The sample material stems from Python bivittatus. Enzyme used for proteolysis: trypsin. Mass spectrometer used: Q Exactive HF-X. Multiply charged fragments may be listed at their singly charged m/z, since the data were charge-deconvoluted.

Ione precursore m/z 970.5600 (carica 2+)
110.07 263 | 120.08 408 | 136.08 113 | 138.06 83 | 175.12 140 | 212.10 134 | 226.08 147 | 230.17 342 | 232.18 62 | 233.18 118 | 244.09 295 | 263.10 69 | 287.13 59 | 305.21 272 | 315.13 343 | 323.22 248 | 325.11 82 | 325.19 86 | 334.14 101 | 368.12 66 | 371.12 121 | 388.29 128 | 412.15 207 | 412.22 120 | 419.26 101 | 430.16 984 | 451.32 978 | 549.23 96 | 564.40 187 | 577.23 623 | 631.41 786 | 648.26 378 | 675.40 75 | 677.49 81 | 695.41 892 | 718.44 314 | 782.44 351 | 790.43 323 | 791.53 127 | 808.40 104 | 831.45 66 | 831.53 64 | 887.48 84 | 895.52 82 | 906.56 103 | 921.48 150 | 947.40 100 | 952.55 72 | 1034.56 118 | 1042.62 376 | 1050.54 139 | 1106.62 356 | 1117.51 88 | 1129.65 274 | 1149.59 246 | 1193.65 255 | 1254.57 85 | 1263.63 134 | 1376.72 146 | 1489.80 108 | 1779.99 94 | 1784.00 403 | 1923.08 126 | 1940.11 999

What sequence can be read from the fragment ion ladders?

The precursor ion (m/z 970.5600, charge 2+) has a neutral mass of 1939.105 Da.

From a start of water plus a proton (19.018), the y ions read from the C-terminal end:
y1 451.32: +432.30 = K(+304.21)
y2 564.40: +113.08 = L/I
y3 677.49: +113.09 = L/I
y4 791.53: +114.04 = N
y5 906.56: +115.03 = D
Delta mass, final y ion to intact peptide (MH+): 1033.55 = an unassigned stretch

From a start of one proton (1.007), the b ions read from the N-terminal end:
b1 419.26: +418.25 = N with the terminal +304.21
b? 808.40: +389.14 = an unassigned stretch
b? 921.48: +113.08 = L/I
b? 1034.56: +113.08 = L/I
b? 1149.59: +115.03 = D
b? 1263.63: +114.04 = N
b? 1376.72: +113.09 = L/I
b? 1489.80: +113.08 = L/I
Interval from the last b ion to the full peptide (MH+ less H2O): 432.30 = K(+304.21)

Reading, N- to C-terminus: (+304.21)-N[gap 389.14]LLDNLLK(+304.21) (unresolved stretches are given as masses). L is written for L/I.

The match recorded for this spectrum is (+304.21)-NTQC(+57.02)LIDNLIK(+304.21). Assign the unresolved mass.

TQC(+57.02) weighs 389.137, for the gap of 389.14.
Whole peptide: calculated 1939.106 Da, measured 1939.105.

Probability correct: 99%
Annotated peaks: 451.32: y1 +K(+304.21), 564.40: y2 +I, 677.49: y3 +L, 791.53: y4 +N, 906.56: y5 +D, 419.26: b1 +(+304.21)-N, 808.40: b4 +TQC(+57.02), 921.48: b5 +L, 1034.56: b6 +I, 1149.59: b7 +D, 1263.63: b8 +N, 1376.72: b9 +L, 1489.80: b10 +I, 1940.11: prec, 305.21: whole tag